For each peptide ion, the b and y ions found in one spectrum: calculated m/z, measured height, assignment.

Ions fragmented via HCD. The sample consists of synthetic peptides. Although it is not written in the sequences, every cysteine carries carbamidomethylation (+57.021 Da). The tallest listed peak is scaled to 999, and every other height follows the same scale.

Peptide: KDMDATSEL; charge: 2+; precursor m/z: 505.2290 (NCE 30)
132.102 999 y1
244.129 93 b2
261.145 85 y2
348.177 48 y3
375.170 82 b3
449.224 36 y4
490.197 146 b4
561.234 216 b5
662.281 354 b6
749.313 378 b7
878.356 824 b8

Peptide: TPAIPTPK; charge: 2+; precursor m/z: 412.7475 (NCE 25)
147.113 17 y1
199.108 143 b2
221.637 3 y4++
244.166 145 y2
270.145 135 b3
345.213 14 y3
362.224 999 y7++
383.229 93 b4
442.266 271 y4
480.282 14 b5
555.350 111 y5
581.329 24 b6
626.387 407 y6
723.440 108 y7

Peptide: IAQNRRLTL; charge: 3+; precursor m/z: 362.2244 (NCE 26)
132.102 13 y1
185.128 10 b2
233.150 8 y2
386.743 10 y6++
450.772 162 y7++
477.286 15 b8++
486.291 999 y8++

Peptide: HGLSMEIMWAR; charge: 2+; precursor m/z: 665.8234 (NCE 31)
175.119 124 y1
195.088 721 b2
246.156 39 y2
308.172 220 b3
395.204 62 b4
432.235 49 y3
526.244 35 b5
563.276 92 y4
655.287 59 b6
676.360 157 y5
768.371 55 b7
805.403 158 y6
899.411 76 b8
936.443 217 y7
1023.475 690 y8
1085.491 12 b9
1136.559 491 y9
1193.581 999 y10

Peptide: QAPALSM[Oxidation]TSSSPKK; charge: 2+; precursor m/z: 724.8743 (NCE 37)
147.113 230 y1
200.103 376 b2
372.261 568 y3
459.293 121 y4
541.282 106 y10++
546.325 120 y5
625.326 999 y12++
633.357 238 y6
734.404 300 y7
881.440 222 y8
968.472 736 y9
1081.556 351 y10
1152.593 93 y11
1249.646 515 y12

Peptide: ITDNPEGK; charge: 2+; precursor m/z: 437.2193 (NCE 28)
147.113 44 y1
204.134 93 y2
215.139 257 b2
380.677 26 y7++
430.230 234 y4
444.209 19 b4
544.273 172 y5
659.299 668 y6
760.347 999 y7

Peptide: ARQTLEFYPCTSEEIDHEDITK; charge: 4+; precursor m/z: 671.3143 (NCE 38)
147.113 256 y1
248.160 174 y2
361.245 70 y3
457.252 109 b4
476.271 91 y4
558.582 106 y14+++
570.336 106 b5
605.314 87 y5
699.378 999 b6
708.828 89 y12++
742.373 156 y6
788.843 117 y13++
837.370 144 y14++
846.447 607 b7
857.400 126 y7
970.484 121 y8
1009.510 107 b8
1099.527 104 y9
1228.569 47 y10
1315.601 110 y11
1416.649 67 y12

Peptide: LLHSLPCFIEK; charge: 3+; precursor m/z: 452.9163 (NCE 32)
147.113 486 y1
226.137 15 b4++
227.175 50 b2
276.155 780 y2
282.679 20 b5++
331.205 130 b6++
364.234 497 b3
389.239 598 y3
397.199 665 y6++
411.221 20 b7++
451.266 681 b4
536.308 999 y4
564.350 763 b5
565.787 69 y9++
622.329 23 y10++
661.403 88 b6
696.339 660 y5
793.391 499 y6
821.434 111 b7
906.475 18 y7
968.502 39 b8
993.507 72 y8

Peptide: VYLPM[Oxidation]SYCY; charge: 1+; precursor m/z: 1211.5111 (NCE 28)
263.139 54 b2
342.112 61 y2
376.223 20 b3
473.276 14 b4
505.175 20 y3
592.207 26 y4
620.311 25 b5
707.343 34 b6
739.243 14 y5
836.295 999 y6
870.407 45 b7
949.379 123 y7
1030.437 22 b8
1112.443 3 y8

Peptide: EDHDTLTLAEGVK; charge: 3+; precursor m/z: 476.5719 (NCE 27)
147.113 111 y1
152.105 3 y3++
246.181 28 y2
252.145 35 y5++
299.609 24 b5++
303.203 207 y3
308.687 87 y6++
356.151 15 b6++
359.211 66 y7++
382.136 34 b3
406.675 39 b7++
432.245 233 y4
463.217 10 b8++
497.163 73 b4
503.282 999 y5
592.320 9 y11++
598.210 337 b5
616.366 605 y6
711.294 231 b6
717.414 453 y7
812.342 154 b7
925.426 20 b8